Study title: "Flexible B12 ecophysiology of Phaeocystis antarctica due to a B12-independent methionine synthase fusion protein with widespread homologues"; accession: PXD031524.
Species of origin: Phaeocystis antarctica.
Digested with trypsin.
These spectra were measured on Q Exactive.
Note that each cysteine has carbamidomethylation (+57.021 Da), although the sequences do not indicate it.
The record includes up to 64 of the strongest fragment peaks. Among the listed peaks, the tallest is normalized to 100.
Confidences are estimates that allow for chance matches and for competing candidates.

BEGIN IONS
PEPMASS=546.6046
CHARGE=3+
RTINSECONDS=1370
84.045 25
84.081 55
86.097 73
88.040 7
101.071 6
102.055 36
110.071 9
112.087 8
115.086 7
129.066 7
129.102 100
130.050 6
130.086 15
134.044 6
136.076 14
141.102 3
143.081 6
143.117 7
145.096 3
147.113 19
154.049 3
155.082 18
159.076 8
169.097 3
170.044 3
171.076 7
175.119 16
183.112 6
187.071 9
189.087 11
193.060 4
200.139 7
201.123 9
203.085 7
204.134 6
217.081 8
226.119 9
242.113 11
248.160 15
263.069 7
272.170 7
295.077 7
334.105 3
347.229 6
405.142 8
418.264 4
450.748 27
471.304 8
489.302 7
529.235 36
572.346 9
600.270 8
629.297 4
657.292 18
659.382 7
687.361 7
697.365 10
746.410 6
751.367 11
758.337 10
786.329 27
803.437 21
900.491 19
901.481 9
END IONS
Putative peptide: M(+15.99)M(+15.99)ATTGLPGSSTAKPR 99%
Monoisotopic mass: 1636.7913 Da | Precursor error: +0.4 ppm | Explained intensity: 32% | Cleavages seen: 9 of 15 | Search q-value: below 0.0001 | Source protein: PsbP C-terminal domain-containing protein (PANT1444_LOCUS13015, A0A7S0EVK0) | Taxon: Phaeocystis antarctica | Precursor neutral mass: 1636.792 Da
Fragment matches: 84.081 K-NH3 immonium; 86.097 L/I immonium; 112.087 R-NH3 immonium; 175.119 y1; 242.113 int PGS; 272.170 y2; 295.077 b2; 450.748 y9(2+); 471.304 y4; 572.346 y5; 659.382 y6; 746.410 y7; 803.437 y8; 900.491 y9